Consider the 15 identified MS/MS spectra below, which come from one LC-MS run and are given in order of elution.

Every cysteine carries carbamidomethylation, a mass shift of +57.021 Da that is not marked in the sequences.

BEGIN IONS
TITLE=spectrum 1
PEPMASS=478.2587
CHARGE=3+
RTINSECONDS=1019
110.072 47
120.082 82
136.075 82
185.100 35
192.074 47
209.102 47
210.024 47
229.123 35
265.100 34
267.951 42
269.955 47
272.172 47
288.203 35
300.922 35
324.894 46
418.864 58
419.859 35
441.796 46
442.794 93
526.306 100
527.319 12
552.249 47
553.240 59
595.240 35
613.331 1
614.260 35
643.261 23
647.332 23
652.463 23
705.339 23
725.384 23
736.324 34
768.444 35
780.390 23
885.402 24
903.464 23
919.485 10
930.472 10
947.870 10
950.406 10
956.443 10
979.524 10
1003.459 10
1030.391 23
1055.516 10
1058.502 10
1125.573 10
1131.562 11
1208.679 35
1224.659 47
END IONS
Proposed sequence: AHVEDINKTHLR - 90%
Fragment annotation: 110.072: immonium H | 209.102: b2 | 288.203: y2 | 526.306: y4 | 552.249: b5 | 768.444: y6 | 979.524: y8-NH3 | 1224.659: y10

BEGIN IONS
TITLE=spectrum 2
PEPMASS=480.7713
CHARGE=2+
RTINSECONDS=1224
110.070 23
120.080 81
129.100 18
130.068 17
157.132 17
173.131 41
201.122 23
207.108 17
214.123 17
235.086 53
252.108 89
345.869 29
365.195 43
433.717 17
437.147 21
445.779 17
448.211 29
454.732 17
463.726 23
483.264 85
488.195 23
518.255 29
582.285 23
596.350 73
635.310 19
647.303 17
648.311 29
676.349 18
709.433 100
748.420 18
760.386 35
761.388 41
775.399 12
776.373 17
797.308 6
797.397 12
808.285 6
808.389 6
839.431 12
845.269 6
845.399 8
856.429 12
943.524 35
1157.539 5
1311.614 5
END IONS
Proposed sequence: NHLLPNPR - 90%
Fragment annotation: 110.070: immonium H | 235.086: b2-NH3 | 252.108: b2 | 365.195: b3 | 483.264: y4 | 596.350: y5 | 709.433: y6

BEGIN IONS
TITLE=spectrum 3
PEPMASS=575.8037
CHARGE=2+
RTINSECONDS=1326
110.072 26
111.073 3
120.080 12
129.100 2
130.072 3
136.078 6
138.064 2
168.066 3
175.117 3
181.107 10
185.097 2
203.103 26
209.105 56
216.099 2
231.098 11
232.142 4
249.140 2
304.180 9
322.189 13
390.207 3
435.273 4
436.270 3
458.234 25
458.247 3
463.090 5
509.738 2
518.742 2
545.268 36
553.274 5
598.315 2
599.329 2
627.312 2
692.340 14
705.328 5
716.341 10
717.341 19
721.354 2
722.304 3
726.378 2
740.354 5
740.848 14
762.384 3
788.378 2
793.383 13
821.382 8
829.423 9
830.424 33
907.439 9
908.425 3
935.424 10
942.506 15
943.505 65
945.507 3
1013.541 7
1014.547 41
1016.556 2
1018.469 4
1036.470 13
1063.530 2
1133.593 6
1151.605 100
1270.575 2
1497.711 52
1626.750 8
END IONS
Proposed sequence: HAILYYSQR - 99%
Fragment annotation: 110.072: immonium H | 111.073: immonium H iso1 | 136.078: immonium Y | 175.117: y1 | 181.107: a2 | 209.105: b2 | 304.180: b3-H2O | 322.189: b3 | 390.207: y3 | 435.273: b4 | 553.274: y4 | 716.341: y5 | 829.423: y6 | 830.424: b7-H2O | 942.506: y7 | 1013.541: y8

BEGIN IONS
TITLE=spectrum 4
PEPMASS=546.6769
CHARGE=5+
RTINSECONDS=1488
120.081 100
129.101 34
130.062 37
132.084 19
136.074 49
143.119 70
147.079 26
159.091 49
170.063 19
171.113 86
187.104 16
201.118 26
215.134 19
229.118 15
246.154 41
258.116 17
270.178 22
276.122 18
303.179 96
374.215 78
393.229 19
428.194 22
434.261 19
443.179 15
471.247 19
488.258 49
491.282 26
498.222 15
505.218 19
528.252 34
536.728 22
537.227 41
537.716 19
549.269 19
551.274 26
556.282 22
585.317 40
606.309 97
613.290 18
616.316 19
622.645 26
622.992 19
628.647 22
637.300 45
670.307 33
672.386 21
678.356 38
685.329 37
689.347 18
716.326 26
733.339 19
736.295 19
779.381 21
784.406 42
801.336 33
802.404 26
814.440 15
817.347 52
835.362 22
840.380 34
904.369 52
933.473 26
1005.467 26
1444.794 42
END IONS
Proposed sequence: AVVVHGDPDDLGKGGHELSLSTGNAGAR - 90%
Fragment annotation: 143.119: a2 | 171.113: b2 | 246.154: y2 | 270.178: b3 | 303.179: y3 | 374.215: y4 | 488.258: y5 | 498.222: int. PDDLG | 528.252: y6-NH3 | 628.647: b19^3 | 678.356: b7 | 716.326: y8-NH3 | 933.473: y10 | 1005.467: b10

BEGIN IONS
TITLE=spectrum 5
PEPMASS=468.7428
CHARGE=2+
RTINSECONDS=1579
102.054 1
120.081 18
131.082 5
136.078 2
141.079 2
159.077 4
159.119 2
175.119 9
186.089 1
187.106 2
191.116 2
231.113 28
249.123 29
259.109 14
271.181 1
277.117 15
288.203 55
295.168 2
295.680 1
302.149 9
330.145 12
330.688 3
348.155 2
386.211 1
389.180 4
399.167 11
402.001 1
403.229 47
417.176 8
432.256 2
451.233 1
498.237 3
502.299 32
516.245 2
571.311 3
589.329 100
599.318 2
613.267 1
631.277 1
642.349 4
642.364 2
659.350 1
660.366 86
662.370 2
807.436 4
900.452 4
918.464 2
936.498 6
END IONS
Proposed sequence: EFASVDIR - 99%
Fragment annotation: 102.054: a1 | 120.081: immonium F | 131.082: int. AS-CO | 159.077: int. AS | 175.119: y1 | 187.106: int. SV | 249.123: a2 | 259.109: b2-H2O | 277.117: b2 | 288.203: y2 | 295.168: y5^2 | 330.145: b3-H2O | 330.688: y6^2 | 348.155: b3 | 403.229: y3 | 417.176: b4-H2O | 502.299: y4 | 516.245: b5-H2O | 589.329: y5 | 631.277: b6-H2O | 642.364: y6-H2O | 660.366: y6 | 807.436: y7

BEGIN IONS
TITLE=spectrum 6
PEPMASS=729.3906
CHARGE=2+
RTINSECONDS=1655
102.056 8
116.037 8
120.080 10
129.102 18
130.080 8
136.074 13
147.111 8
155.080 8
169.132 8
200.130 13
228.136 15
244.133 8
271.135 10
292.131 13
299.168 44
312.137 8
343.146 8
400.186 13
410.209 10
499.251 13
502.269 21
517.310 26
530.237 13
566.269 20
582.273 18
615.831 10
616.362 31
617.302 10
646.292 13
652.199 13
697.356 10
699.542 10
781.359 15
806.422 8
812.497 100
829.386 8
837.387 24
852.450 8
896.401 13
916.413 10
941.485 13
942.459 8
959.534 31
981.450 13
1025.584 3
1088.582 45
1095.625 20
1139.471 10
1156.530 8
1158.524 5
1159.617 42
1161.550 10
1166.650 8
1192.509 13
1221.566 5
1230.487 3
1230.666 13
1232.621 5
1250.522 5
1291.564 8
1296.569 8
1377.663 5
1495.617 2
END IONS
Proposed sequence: AGVAAEM[+15.9949]PVVGIATR - 90%
Fragment annotation: 102.056: immonium E | 228.136: b3 | 299.168: b4 | 499.251: b6 | 517.310: y5 | 615.831: y12^2 | 646.292: b7 | 812.497: y8 | 941.485: b10 | 959.534: y9 | 1088.582: y10 | 1095.625: y11-CH4SO | 1159.617: y11 | 1166.650: y12-CH4SO | 1230.666: y12

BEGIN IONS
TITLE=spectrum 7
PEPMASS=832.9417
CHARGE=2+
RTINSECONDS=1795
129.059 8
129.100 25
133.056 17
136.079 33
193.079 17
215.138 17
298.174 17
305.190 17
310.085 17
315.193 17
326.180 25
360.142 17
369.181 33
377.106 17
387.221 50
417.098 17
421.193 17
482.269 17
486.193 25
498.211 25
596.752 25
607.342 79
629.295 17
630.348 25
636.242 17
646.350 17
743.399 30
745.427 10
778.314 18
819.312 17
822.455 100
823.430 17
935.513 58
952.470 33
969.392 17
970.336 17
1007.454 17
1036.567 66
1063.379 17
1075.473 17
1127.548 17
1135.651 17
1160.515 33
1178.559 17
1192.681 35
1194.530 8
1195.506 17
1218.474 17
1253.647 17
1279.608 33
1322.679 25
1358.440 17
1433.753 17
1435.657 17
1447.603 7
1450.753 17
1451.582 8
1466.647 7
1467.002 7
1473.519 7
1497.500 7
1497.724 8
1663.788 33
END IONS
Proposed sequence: ITEEGVTISQPYSLK - 90%
Fragment annotation: 136.079: immonium Y | 215.138: b2 | 360.142: int. TEE | 607.342: y5 | 935.513: y8 | 1036.567: y9 | 1135.651: y10 | 1192.681: y11 | 1450.753: y13

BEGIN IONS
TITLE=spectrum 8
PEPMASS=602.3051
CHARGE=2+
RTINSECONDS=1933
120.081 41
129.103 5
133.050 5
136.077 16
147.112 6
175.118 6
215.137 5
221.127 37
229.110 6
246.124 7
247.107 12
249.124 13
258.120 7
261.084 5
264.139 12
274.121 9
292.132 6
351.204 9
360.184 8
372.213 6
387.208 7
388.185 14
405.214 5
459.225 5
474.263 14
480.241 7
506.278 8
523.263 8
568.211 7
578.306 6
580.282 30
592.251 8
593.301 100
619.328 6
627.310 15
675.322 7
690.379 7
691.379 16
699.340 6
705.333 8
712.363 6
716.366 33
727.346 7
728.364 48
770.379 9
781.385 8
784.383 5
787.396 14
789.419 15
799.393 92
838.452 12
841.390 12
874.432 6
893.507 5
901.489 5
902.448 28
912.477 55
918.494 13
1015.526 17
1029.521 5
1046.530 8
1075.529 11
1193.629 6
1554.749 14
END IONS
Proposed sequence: QYIATFEGFK - 99%
Fragment annotation: 120.081: immonium F | 129.103: y1-H2O | 136.077: immonium Y | 147.112: y1 | 221.127: int. TF-CO | 249.124: int. TF | 264.139: a2 | 274.121: b2-H2O | 292.132: b2 | 351.204: y3 | 387.208: b3-H2O | 388.185: b3-NH3 | 405.214: b3 | 459.225: b4-NH3 | 480.241: y4 | 593.301: precursor-H2O^2 | 627.310: y5 | 728.364: y6 | 781.385: y7-H2O | 799.393: y7 | 912.477: y8 | 1075.529: y9

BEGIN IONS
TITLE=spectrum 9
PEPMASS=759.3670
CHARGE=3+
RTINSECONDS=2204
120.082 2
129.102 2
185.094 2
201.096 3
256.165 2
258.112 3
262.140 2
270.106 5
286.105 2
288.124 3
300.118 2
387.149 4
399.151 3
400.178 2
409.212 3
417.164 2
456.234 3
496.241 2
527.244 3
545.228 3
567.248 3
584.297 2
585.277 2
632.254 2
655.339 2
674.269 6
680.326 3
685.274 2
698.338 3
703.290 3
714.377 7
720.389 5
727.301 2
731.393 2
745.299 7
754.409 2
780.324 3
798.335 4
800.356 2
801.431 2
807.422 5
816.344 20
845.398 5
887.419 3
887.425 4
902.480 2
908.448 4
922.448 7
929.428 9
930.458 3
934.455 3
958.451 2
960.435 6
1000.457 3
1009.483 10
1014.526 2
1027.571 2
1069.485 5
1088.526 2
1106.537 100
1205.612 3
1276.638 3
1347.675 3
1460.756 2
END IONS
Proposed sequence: [+42.0106]-ASSEQEAALAAVPSDSPTIFDK - 99%
Fragment annotation: 120.082: immonium F | 129.102: y1-H2O | 185.094: int. PS | 256.165: int. AAL | 262.140: y2 | 270.106: b3-H2O | 288.124: b3 | 300.118: int. PSD | 387.149: int. EQE | 399.151: b4-H2O | 409.212: y3 | 417.164: b4 | 496.241: y9-H2O^2 | 545.228: b5 | 674.269: b6 | 720.389: y6 | 727.301: b7-H2O | 745.299: b7 | 798.335: b8-H2O | 807.422: y7 | 816.344: b8 | 922.448: y8 | 929.428: b9 | 930.458: y18^2 | 1000.457: b10 | 1009.483: y9 | 1088.526: y10-H2O | 1106.537: y10 | 1205.612: y11 | 1276.638: y12 | 1347.675: y13 | 1460.756: y14

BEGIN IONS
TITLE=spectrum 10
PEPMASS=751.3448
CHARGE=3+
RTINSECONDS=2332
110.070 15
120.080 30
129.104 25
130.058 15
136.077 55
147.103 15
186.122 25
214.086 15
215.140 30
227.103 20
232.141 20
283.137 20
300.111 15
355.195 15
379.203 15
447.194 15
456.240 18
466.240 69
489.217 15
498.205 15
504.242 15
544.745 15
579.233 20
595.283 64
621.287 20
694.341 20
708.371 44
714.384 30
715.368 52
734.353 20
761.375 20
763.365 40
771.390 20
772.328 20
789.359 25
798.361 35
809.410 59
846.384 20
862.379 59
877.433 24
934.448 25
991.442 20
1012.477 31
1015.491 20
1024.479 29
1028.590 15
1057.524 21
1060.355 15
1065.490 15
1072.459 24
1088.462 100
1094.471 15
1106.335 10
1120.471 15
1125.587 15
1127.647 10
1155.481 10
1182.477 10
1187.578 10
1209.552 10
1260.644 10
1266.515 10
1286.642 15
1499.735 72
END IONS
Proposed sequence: INDLDVTMVYPEPWCM[+15.9949]PR - 90%
Fragment annotation: 136.077: immonium Y | 456.240: b4 | 544.745: y8^2 | 579.233: y4 | 771.390: b7 | 862.379: y6 | 1088.462: y8

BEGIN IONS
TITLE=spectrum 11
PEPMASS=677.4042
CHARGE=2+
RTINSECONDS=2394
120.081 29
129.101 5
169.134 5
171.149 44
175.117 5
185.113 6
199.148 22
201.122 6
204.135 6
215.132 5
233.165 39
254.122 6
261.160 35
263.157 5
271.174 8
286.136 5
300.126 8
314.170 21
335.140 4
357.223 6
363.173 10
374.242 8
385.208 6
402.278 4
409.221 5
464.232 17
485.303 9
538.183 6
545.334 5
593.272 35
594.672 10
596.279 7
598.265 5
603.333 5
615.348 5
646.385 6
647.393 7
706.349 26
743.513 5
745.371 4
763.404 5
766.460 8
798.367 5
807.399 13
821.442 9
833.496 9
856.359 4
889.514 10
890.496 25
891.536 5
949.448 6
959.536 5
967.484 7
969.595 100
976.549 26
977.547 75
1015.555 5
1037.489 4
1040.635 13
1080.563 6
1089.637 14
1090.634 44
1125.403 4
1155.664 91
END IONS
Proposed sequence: VVDAPEILTVIGK - 90%
Fragment annotation: 129.101: y1-H2O | 171.149: a2 | 204.135: y2 | 314.170: b3 | 385.208: b4 | 485.303: y9^2 | 969.595: y9 | 1040.635: y10 | 1155.664: y11

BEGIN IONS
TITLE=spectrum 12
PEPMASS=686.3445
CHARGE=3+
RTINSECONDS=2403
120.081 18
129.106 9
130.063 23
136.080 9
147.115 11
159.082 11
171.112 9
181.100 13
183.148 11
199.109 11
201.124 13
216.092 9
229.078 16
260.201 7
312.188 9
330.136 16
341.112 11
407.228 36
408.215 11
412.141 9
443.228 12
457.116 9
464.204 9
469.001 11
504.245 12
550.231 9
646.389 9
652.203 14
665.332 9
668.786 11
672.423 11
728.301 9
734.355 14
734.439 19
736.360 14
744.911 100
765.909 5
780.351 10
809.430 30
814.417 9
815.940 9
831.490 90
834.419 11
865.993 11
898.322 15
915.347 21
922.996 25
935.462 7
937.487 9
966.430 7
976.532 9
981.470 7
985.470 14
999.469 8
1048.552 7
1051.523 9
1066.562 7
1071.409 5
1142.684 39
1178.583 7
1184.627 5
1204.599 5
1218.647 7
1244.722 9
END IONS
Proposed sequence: [+42.0106]-GENNNDQTPTIPLLTPYK - 90%
Fragment annotation: 147.115: y1 | 229.078: b2 | 407.228: y3 | 734.439: y6 | 831.490: y7 | 898.322: b8-NH3 | 915.347: b8 | 1142.684: y10

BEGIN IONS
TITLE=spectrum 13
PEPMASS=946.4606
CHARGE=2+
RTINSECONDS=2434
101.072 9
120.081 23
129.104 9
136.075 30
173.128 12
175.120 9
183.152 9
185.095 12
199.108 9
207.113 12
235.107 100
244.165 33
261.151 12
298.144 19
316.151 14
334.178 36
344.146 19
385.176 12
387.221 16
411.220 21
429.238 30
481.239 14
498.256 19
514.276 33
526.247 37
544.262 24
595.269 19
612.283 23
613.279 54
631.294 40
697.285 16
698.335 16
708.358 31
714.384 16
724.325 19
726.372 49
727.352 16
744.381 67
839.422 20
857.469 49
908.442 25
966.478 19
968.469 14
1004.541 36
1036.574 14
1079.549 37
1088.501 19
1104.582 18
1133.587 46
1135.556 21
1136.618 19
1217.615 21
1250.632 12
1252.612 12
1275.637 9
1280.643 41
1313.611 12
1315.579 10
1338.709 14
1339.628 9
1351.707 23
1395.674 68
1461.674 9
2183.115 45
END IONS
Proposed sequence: YAVYDFEFLTEGNVPK - 99%
Fragment annotation: 120.081: immonium F | 129.104: y1-H2O | 136.075: immonium Y | 207.113: a2 | 235.107: b2 | 244.165: y2 | 334.178: b3 | 429.238: y8^2 | 698.335: y12^2 | 726.372: y7-H2O | 727.352: y7-NH3 | 744.381: y7 | 857.469: y8 | 1004.541: y9 | 1133.587: y10 | 1280.643: y11 | 1395.674: y12

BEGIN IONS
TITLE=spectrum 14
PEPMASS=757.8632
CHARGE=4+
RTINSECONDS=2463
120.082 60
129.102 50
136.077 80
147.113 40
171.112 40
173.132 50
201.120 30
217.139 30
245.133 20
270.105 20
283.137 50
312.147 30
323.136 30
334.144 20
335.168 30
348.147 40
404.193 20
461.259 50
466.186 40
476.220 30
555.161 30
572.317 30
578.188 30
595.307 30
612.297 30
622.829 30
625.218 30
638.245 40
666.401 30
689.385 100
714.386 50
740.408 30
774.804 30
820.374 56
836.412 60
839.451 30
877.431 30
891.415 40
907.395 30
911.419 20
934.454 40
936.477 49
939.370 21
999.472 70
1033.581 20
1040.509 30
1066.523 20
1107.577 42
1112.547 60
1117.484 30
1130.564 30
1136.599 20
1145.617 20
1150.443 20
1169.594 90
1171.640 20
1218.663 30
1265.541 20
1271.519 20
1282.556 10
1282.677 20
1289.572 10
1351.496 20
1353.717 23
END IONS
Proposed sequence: LSPFADLM[+15.9949]EAGDSNPNALGLYM[+15.9949]VESLNK - 90%
Fragment annotation: 120.082: immonium F | 129.102: y1-H2O | 136.077: immonium Y | 147.113: y1 | 173.132: a2 | 201.120: b2 | 283.137: int. PNA | 689.385: y6 | 836.412: y7 | 891.415: b8 | 999.472: y8 | 1112.547: y9 | 1169.594: y10 | 1218.663: y11-CH4SO | 1282.677: y11 | 1353.717: y12

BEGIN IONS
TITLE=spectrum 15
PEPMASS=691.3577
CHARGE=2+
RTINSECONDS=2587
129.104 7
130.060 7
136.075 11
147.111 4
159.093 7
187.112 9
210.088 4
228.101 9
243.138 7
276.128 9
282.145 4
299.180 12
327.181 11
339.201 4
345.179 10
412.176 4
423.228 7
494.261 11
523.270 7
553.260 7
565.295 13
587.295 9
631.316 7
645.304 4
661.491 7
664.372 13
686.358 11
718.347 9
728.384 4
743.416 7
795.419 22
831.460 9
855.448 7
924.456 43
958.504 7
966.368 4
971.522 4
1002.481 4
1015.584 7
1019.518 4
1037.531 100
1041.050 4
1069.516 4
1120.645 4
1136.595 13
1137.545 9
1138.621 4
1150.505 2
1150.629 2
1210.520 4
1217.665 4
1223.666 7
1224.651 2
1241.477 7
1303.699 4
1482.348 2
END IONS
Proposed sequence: GTSVLEMVAAFEK - 99%
Fragment annotation: 147.111: y1 | 228.101: b3-H2O | 345.179: b4 | 423.228: y3 | 494.261: y4 | 565.295: y5 | 587.295: b6 | 664.372: y6 | 718.347: b7 | 795.419: y7 | 924.456: y8 | 1019.518: y9-H2O | 1037.531: y9 | 1136.595: y10

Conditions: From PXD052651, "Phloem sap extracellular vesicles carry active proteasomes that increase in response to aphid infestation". Source organism: Cucumis melo var. momordica. The study characterises the proteome of extracellular vesicles isolated from melon phloem sap and asks how it changes in response to aphid infestation. Vesicle samples from aphid-infested and non-infested plants were analysed; each run holds two pooled samples, with two runs per condition. Cleavage enzyme: trypsin. MS used: TripleTOF 5600.